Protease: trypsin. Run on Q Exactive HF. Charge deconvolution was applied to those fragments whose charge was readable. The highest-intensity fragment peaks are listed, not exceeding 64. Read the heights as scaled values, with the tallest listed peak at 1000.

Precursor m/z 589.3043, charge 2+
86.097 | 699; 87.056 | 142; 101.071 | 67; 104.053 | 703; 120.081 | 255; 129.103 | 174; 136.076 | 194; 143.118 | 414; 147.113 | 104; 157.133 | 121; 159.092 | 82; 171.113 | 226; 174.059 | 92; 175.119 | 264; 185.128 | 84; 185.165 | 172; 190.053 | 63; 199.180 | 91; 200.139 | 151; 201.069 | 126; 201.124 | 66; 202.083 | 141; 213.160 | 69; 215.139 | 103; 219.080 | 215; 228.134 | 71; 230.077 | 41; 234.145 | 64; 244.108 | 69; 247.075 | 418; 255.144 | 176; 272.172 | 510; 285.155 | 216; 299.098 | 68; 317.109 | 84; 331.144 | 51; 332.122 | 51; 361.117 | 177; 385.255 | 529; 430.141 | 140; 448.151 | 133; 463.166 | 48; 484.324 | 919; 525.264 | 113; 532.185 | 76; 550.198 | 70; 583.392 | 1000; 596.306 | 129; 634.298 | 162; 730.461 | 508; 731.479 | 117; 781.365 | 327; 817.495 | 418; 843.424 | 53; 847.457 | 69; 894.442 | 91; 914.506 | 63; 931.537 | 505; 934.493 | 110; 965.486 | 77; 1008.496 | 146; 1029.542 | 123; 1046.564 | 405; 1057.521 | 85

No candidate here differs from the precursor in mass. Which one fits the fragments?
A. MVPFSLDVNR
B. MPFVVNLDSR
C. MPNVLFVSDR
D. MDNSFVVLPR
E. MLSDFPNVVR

Answer: D
The counts of b and y ions that match are 2 for A, 2 for B, 2 for C, 12 for D and 2 for E.

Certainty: 99%
Peak annotations:
| m/z | ion |
|---|---|
| 175.119 | y1 |
| 272.172 | y2 |
| 385.255 | y3 |
| 484.324 | y4 |
| 583.392 | y5 |
| 730.461 | y6 |
| 817.495 | y7 |
| 931.537 | y8 |
| 1046.564 | y9 |
| 247.075 | b2 |
| 361.117 | b3 |
| 448.151 | b4 |
| 255.144 | y2-NH3 |
| 914.506 | y8-NH3 |
| 1029.542 | y9-NH3 |
| 430.141 | b4-H2O |
| 219.080 | a2 |
| 185.165 | internal VL-CO |
| 202.083 | internal NS |
| 213.160 | internal VL |
| 230.077 | internal DN |
| 299.098 | internal DNS-H2O |
| 317.109 | internal DNS |
| 86.097 | immonium L/I |
| 87.056 | immonium N |
| 104.053 | immonium M |
| 120.081 | immonium F |